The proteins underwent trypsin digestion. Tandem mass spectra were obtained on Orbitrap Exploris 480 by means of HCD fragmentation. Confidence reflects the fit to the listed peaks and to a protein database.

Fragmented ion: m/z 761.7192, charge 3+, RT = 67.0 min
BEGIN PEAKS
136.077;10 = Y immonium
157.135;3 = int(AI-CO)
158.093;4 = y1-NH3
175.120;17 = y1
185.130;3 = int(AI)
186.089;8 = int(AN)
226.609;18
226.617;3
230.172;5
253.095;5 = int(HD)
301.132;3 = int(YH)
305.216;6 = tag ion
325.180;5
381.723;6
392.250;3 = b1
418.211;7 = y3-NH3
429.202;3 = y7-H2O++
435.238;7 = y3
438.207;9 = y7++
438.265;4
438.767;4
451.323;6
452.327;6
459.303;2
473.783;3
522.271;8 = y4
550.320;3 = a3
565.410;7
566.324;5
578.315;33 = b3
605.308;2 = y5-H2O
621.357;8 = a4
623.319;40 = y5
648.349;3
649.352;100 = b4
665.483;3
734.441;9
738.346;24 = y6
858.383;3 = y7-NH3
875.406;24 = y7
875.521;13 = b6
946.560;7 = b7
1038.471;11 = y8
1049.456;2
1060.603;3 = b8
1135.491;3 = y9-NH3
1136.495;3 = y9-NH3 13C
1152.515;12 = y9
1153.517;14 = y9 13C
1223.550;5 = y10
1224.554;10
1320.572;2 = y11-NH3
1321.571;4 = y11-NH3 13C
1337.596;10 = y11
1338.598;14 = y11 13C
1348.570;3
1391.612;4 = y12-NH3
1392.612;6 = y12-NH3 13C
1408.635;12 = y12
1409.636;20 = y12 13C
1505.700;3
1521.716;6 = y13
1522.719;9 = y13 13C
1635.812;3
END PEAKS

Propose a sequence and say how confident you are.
{"[+304.2071]-SGEAIIANANYHDTSPYR": "99%"}

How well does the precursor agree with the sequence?
The theoretical m/z is 761.7157, which gives an error of +4.6 ppm.

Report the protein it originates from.
Adhesion G protein-coupled receptor L3 (Adgrl3, Q80TS3), residues 307 to 324.

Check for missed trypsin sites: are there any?
None present.

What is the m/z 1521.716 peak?
The identity of the m/z 1521.716 peak is y13: the last 13 residues (IANANYHDTSPYR), charge 1+.